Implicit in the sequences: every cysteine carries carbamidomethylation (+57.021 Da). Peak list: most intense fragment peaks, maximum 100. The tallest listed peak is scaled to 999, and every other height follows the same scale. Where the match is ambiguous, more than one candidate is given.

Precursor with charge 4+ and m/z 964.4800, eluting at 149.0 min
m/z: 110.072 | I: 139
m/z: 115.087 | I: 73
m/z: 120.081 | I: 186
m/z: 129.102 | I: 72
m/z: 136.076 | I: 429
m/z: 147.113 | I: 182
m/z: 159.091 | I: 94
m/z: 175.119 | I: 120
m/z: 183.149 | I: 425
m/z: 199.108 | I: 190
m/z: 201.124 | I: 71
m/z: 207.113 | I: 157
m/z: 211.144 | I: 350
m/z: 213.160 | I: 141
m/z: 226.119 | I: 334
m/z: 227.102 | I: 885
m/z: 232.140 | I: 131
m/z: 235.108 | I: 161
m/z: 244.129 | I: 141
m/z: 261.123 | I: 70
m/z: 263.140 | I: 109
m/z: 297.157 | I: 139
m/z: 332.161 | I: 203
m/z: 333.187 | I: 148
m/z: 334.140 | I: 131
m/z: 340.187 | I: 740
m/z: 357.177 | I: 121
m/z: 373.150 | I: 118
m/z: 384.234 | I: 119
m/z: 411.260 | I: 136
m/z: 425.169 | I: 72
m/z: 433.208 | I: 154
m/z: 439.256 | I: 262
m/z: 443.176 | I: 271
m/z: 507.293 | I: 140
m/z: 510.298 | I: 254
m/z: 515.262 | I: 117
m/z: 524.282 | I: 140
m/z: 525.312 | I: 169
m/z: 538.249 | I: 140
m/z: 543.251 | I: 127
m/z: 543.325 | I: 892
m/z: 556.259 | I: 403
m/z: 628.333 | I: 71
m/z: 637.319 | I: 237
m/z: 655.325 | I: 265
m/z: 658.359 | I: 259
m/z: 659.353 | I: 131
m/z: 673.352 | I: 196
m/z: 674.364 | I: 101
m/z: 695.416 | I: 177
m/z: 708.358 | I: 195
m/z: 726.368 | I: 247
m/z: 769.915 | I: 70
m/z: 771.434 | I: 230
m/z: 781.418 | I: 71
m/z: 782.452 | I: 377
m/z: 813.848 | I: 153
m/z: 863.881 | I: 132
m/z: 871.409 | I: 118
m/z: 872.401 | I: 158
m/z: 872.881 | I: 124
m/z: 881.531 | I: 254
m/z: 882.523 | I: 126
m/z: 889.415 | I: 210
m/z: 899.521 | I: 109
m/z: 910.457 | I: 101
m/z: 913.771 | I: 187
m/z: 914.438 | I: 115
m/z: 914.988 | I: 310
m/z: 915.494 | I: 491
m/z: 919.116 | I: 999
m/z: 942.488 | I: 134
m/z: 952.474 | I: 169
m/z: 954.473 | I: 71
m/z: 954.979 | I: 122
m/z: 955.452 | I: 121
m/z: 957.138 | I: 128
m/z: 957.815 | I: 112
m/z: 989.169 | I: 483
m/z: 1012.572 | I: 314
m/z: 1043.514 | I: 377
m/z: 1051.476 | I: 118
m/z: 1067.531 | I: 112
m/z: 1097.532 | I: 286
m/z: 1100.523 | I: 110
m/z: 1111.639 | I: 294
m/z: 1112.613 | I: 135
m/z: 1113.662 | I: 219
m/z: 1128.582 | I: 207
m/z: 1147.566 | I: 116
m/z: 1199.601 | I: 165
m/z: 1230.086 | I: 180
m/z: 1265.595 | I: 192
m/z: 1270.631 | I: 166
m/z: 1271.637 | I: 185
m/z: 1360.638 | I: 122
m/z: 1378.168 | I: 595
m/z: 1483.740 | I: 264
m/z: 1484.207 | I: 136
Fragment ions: 147.113 (y1 +K); 525.312 (y4 +HQL); 695.416 (y6 +GL); 782.452 (y7 +S); 881.531 (y8 +V); 1012.572 (y9 +M); 1111.639 (y10 +V); 769.915 (y15(2+)); 1230.086 (y24(2+)); 1265.595 (y25(2+) +A); 1378.168 (y27(2+) +PQ); 919.116 (y27(3+)); 989.169 (y29(3+) +PL); 1043.514 (y30(3+) +Y); 443.176 (b4); 556.259 (b5 +L); 655.325 (b6 +V); 726.368 (b7 +A); 889.415 (b8 +Y); 129.102 (y1-H2O); 425.169 (b4-H2O); 538.249 (b5-H2O); 637.319 (b6-H2O); 708.358 (b7-H2O); 871.409 (b8-H2O); 226.119 (internal GSV-H2O); 244.129 (internal GSV); 297.157 (internal PQA); 332.161 (internal AYP); 340.187 (internal PEL); 439.256 (internal PELV); 507.293 (internal PLPQA); 673.352 (internal PELVAY); 110.072 (immonium H); 136.076 (immonium Y)
Putative IDs:
1. DTPELVAYPLPQASSSYMHGGNPSGSVVMVSGLHQLK picked at isotope +1 [90%]
PTMs: none
Monoisotopic mass: 3852.8815 Da
Bond coverage: 16 of 36
Protein: Heterogeneous nuclear ribonucleoprotein L-like (HNRNPLL, Q8WVV9)
Residues: 310-346
Taxon: Homo sapiens
Order not shown by the fragments: D1-E4, P9-L10, P11-Q12, S14-N22, P23-V27, G32-L33, H34-L36

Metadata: Species sampled: Homo sapiens. Recorded for this sample: material: prostate tissue, formalin-fixed paraffin-embedded; method: Super-SILAC spike-in standard, SAX fractionation, Q Exactive; extract: whole cell protein extract, FASP digest. The enzyme used for digestion was trypsin. Frag. method: HCD.